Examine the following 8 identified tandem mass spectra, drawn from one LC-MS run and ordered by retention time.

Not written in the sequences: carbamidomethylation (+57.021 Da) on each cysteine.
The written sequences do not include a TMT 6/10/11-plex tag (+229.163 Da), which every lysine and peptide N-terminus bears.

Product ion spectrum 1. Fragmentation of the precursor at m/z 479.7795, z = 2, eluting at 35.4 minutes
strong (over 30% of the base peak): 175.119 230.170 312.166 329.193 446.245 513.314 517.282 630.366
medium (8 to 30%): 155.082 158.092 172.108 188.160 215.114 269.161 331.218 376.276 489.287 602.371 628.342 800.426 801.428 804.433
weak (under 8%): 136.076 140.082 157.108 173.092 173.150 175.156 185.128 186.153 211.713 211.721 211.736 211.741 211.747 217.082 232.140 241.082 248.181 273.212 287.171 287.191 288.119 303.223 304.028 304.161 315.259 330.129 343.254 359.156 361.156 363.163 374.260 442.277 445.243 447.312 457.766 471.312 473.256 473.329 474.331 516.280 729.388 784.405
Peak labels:
ion	m/z
y1	175.119
y2	232.140
y3	329.193
y4	442.277
y5	513.314
y6	628.342
b1	331.218
b2	446.245
b3	517.282
b4	630.366
y1-H2O	157.108
y1-NH3	158.092
y2-NH3	215.114
y3-NH3	312.166
a1	303.223
a3	489.287
a4	602.371
internal PG	155.082
internal AI	185.128
intact tag	230.170
Proposed sequence: TDAIPGR (99%)
PTMs: only the fixed ones | Share of listed intensity explained: 74% | Bond coverage: 6 of 6 | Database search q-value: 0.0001

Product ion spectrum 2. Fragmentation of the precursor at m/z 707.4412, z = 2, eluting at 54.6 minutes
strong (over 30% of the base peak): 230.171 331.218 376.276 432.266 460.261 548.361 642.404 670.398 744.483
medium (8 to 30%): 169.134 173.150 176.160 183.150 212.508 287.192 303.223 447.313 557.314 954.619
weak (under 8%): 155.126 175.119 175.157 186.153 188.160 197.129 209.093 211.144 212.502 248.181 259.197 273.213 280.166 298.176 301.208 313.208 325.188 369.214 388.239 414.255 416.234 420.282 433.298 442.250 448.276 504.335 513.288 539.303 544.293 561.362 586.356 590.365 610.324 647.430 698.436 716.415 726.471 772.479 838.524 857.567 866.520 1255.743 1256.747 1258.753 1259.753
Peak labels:
ion	m/z
y1	376.276
y2	447.313
y3	548.361
y4	647.430
y5	744.483
y6	857.567
y7	954.619
b1	331.218
b2	460.261
b3	557.314
b4	670.398
b6	866.520
y5-H2O	726.471
y6-H2O²⁺	420.282
b2-H2O	442.250
b3-H2O	539.303
a1	303.223
a2	432.266
a4	642.404
a6	838.524
parent-H2O²⁺	698.436
internal PV-CO	169.134
internal PI-CO	183.150
internal PV	197.129
internal PI	211.144
internal PVT-H2O	280.166
internal PVT	298.176
internal PVTA	369.214
intact tag	230.171
Proposed sequence: TEPIPVTAK (99%)
PTMs: only the fixed ones | Share of listed intensity explained: 80% | Bond coverage: 8 of 8 | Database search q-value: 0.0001

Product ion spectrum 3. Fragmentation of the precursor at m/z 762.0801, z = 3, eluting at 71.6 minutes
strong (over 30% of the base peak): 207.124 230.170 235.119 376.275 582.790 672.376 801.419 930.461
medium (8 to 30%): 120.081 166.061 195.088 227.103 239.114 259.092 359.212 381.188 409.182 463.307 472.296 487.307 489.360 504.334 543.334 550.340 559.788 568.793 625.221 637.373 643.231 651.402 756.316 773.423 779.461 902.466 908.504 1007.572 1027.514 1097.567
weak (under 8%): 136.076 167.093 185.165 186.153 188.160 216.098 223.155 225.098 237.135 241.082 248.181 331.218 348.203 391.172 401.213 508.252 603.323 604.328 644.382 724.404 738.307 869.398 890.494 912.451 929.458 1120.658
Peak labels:
ion	m/z
y1	376.275
y2	504.334
y3	651.402
y4	779.461
y5	908.504
y6	1007.572
y7	1120.658
b1	359.212
b2	472.296
b3	543.334
b4	672.376
b5	801.419
b6	930.461
b7	1027.514
b8²⁺	582.790
y2-NH3	487.307
y5-H2O	890.494
b6-H2O	912.451
a1	331.218
a4	644.382
a5	773.423
a6	902.466
internal PH-CO	207.124
internal EP	227.103
internal PH	235.119
internal EE-H2O	241.082
internal EE	259.092
internal PHL	348.203
imm F	120.081
intact tag	230.170
Proposed sequence: ELAEEEPHLVEQFQK (99%)
PTMs: only the fixed ones | Share of listed intensity explained: 71% | Bond coverage: 14 of 14 | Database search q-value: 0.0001

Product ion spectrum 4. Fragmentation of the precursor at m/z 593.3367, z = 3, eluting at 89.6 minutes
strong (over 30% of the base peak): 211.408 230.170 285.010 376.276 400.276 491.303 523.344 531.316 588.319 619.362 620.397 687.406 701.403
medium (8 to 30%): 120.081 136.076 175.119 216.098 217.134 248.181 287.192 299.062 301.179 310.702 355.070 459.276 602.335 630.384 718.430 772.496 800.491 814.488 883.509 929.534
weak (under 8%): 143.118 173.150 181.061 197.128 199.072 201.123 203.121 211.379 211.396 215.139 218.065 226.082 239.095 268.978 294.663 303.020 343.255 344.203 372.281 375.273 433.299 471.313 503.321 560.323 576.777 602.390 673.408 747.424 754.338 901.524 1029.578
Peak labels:
ion	m/z
y1	376.276
y2	491.303
y3	619.362
y4	718.430
b1	287.192
b2	400.276
b3	531.316
b4	630.384
b5	687.406
b6	800.491
b7	929.534
y3-NH3	602.335
y3-H2O²⁺	301.179
y4-NH3	701.403
a2	372.281
a3	503.321
a4	602.390
a6	772.496
intact tag	230.170
Proposed sequence: GLMVGIEMVQDK (99%)
PTMs: only the fixed ones | Share of listed intensity explained: 53% | Bond coverage: 11 of 11 | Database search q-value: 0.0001

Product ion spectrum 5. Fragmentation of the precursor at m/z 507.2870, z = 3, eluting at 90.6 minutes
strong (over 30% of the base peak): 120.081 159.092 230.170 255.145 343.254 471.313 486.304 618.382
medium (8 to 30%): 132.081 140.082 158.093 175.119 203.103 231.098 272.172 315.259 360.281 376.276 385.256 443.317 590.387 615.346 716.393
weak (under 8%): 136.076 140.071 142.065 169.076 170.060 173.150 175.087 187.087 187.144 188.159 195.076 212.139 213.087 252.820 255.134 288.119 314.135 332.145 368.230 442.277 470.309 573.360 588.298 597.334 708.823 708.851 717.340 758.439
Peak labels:
ion	m/z
y1	175.119
y2	272.172
y3	385.256
y4	486.304
y5	615.346
y6	716.393
b1	343.254
b2	471.313
b3	618.382
y1-NH3	158.093
y2-NH3	255.145
y3-NH3	368.230
y5-H2O	597.334
a1	315.259
a2	443.317
a3	590.387
internal TE-CO	203.103
internal TE-H2O	213.087
internal TE	231.098
internal TET-H2O	314.135
internal TET	332.145
imm F	120.081
imm W	159.092
intact tag	230.170
Proposed sequence: LQFWTETLPR (99%)
PTMs: only the fixed ones | Share of listed intensity explained: 83% | Bond coverage: 9 of 9 | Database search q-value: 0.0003

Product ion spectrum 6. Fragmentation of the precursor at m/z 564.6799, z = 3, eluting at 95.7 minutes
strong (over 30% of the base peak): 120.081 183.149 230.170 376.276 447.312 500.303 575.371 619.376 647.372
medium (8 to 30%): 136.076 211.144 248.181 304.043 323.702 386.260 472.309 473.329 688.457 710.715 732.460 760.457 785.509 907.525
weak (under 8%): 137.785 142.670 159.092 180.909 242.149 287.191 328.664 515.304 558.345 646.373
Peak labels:
ion	m/z
y1	376.276
y2	447.312
y3	575.371
y4	688.457
y5	785.509
b1	287.191
b2	386.260
b3	500.303
b4	647.372
b5	760.457
b6	907.525
y3-NH3	558.345
a3	472.309
a4	619.376
a5	732.460
internal PI-CO	183.149
internal PI	211.144
internal IQ	242.149
imm F	120.081
intact tag	230.170
Proposed sequence: GVNFLFPIQAK (99%)
PTMs: only the fixed ones | Share of listed intensity explained: 84% | Bond coverage: 10 of 10 | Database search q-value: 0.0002

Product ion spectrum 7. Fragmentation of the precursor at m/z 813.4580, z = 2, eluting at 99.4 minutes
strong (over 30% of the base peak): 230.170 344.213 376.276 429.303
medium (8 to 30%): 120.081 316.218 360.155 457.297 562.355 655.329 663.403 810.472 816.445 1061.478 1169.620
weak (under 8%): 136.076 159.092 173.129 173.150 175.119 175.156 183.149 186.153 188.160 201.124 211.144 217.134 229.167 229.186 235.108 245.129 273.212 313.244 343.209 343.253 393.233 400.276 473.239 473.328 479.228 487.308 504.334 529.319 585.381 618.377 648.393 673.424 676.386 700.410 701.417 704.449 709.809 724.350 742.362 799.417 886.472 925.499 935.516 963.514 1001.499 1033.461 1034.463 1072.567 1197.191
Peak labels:
ion	m/z
y1	376.276
y2	562.355
y3	663.403
y4	810.472
y5	925.499
y6	1072.567
y7	1169.620
b1	344.213
b2	457.297
b4	701.417
b5	816.445
b6	963.514
b5-NH3	799.417
a1	316.218
a2	429.303
a4	673.424
a6	935.516
internal LP-CO	183.149
internal LP	211.144
internal PF-CO	217.134
internal PF	245.129
internal PFD	360.155
internal LPFD	473.239
imm F	120.081
imm W	159.092
intact tag	230.170
Proposed sequence: NLPFDFTWK (99%)
PTMs: only the fixed ones | Share of listed intensity explained: 76% | Bond coverage: 8 of 8 | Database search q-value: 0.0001
Looks chimeric with: YFDSFGDLSSASAIMGNAK (3+), giving y4 618.377, b3 655.329, b4 742.362, b7 1061.478

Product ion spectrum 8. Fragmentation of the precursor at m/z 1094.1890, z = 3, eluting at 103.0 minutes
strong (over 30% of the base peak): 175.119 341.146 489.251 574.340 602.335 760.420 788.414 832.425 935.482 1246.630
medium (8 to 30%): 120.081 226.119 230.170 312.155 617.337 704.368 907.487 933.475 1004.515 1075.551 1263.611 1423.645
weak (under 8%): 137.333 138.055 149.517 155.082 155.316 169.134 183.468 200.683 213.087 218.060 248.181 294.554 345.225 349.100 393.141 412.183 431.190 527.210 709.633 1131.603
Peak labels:
ion	m/z
y1	175.119
y3	345.225
y6	617.337
y7	704.368
y9	832.425
y10	933.475
y11	1004.515
y12	1075.551
y14	1263.611
y15	1423.645
b3	489.251
b4	602.335
b5	788.414
b6	935.482
b8	1131.603
b9	1246.630
a4	574.340
a5	760.420
a6	907.487
internal PG	155.082
internal DP	213.087
internal CG	218.060
internal PGA	226.119
internal PVD	312.155
internal DPGA	341.146
internal CGM	349.100
internal PGADA	412.183
imm F	120.081
intact tag	230.170
Proposed sequence: DSGLWFPVDPGADASLCGMAATGASGTNAVR (99%)
PTMs: only the fixed ones | Share of listed intensity explained: 91% | Bond coverage: 16 of 30 | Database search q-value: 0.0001

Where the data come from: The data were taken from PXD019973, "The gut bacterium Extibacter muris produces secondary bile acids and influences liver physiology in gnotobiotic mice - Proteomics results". Source organism: Mus musculus. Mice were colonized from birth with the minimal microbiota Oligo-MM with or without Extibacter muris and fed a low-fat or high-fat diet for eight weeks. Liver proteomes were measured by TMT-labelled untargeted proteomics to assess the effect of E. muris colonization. Experimental condition: material: liver. Enzymatic digestion was performed using trypsin. Which instrument? Q Exactive HF.